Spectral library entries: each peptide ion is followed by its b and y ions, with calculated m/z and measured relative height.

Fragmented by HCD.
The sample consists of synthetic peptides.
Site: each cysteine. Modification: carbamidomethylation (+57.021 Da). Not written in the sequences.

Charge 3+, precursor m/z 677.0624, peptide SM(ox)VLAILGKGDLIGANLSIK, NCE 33
147.113 25 y(1)
235.075 100 b(2)
260.197 9 y(2)
334.143 62 b(3)
347.229 12 y(3)
447.227 9 b(4)
614.867 13 y(12)++
643.377 24 y(13)++
645.393 9 y(6)
699.919 25 y(14)++
702.414 68 y(7)
756.461 20 y(15)++
791.980 43 y(16)++
815.499 28 y(8)
848.522 40 y(17)++
885.495 9 b(18)++
898.056 33 y(18)++
1100.631 31 y(11)
1285.747 18 y(13)

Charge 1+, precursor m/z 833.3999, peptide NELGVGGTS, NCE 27
207.098 3 y(2)
244.093 39 b(2)
264.119 2 y(3)
321.140 6 y(4)
357.177 34 b(3)
414.198 100 b(4)
420.209 18 y(5)
477.230 39 y(6)
513.267 48 b(5)
570.288 13 b(6)
590.314 40 y(7)
627.310 8 b(7)
719.357 2 y(8)
728.357 12 b(8)

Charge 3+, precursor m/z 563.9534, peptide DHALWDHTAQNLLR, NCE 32
175.119 16 y(1)
253.093 100 b(2)
288.203 5 y(2)
322.198 1 y(5)++
324.130 35 b(3)
401.287 4 y(3)
408.240 1 y(7)++
437.214 11 b(4)
438.193 13 b(7)++
476.770 19 y(8)++
488.717 6 b(8)++
515.330 14 y(4)
524.236 3 b(9)++
534.283 7 y(9)++
588.265 4 b(10)++
623.294 11 b(5)
627.323 17 y(10)++
643.389 24 y(5)
645.286 5 b(11)++
683.865 16 y(11)++
714.426 52 y(6)
719.383 41 y(12)++
738.321 15 b(6)
815.473 48 y(7)
875.379 2 b(7)
952.532 11 y(8)
1047.464 1 b(9)
1067.559 11 y(9)
1253.639 3 y(10)

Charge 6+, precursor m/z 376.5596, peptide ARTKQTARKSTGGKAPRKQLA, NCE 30
203.139 19 y(2)
228.146 56 b(2)
229.148 16 b(4)++
230.150 22 y(4)++
293.177 36 b(5)++
305.182 7 b(8)+++
329.193 45 b(3)
331.198 4 y(3)
343.701 5 b(6)++
347.881 5 b(9)+++
356.727 48 y(6)++
376.891 37 b(10)+++
392.245 39 y(7)++
448.588 18 b(13)+++
456.293 9 y(8)++
457.288 100 b(4)
484.804 8 y(9)++
491.287 39 b(14)+++
499.971 10 y(14)+++
513.314 27 y(10)++
514.966 13 b(15)+++
523.650 8 y(15)+++
557.332 7 y(16)+++
563.838 9 y(11)++
585.347 7 b(5)
599.350 8 b(17)+++
672.379 18 b(13)++
712.446 32 y(6)
783.484 12 y(7)

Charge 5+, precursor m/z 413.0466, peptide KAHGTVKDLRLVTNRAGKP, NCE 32
113.071 2 b(3)+++
116.071 100 y(1)
169.103 3 b(3)++
197.614 1 b(4)++
200.139 2 b(2)
244.166 1 y(2)
248.137 2 b(5)++
301.187 1 y(3)
337.198 2 b(3)
361.719 1 b(7)++
372.212 2 y(7)++
372.224 2 y(4)
394.220 2 b(4)
407.247 5 b(11)+++
408.923 67 y(11)+++
419.233 8 b(8)++
421.746 1 y(8)++
447.265 6 y(12)+++
475.775 2 b(9)++
489.963 8 y(13)+++
495.267 3 b(5)
522.986 4 y(14)+++
556.669 1 y(15)+++
564.001 1 b(15)+++
575.676 8 y(16)+++
594.336 3 b(6)
606.687 6 b(17)+++
610.367 1 b(11)++
612.880 25 y(11)++
670.394 8 y(12)++
734.441 7 y(13)++
743.416 2 y(7)
783.976 2 y(14)++
842.484 1 y(8)